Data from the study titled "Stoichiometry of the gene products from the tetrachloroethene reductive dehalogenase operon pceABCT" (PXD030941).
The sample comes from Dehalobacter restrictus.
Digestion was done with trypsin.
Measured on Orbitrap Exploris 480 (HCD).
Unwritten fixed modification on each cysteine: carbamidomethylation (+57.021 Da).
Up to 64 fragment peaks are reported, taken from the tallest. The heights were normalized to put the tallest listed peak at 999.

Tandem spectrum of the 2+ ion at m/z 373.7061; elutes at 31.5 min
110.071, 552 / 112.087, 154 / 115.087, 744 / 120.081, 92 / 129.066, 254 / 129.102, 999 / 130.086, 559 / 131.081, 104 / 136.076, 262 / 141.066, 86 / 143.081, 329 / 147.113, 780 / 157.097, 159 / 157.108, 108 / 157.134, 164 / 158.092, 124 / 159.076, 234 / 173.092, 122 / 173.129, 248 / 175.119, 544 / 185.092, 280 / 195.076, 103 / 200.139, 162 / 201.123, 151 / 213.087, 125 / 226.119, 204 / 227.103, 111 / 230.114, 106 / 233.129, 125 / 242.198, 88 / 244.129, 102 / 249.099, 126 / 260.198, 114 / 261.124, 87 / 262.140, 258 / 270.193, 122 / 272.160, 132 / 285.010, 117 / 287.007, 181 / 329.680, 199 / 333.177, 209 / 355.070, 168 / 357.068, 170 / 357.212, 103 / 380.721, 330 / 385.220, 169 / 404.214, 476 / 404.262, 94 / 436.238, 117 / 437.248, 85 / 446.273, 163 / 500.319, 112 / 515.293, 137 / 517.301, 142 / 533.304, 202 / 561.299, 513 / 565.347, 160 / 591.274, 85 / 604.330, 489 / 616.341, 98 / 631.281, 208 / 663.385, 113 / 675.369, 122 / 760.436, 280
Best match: AASLAADK, probability 99%
Molecular formula: C31H55N9O12; Monoisotopic mass: 745.3970 Da; Precursor mass error: +0.8 ppm; Share of listed intensity explained: 38%; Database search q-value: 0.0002; From protein: DAK2 domain-containing protein (GQ588_05500, A0A857DFT1); Protein positions: 58-65; Species: Dehalobacter restrictus; Observed mass: 745.398 Da
Ions assigned:
129.102	y1-H2O
147.113	y1
115.087	a2
130.086	y1-NH3
604.330	y6
404.214	y4
143.081	b2
262.140	y2
333.177	y3
517.301	y5
272.160	internal ASL
675.369	y7
230.114	b3
244.129	y2-H2O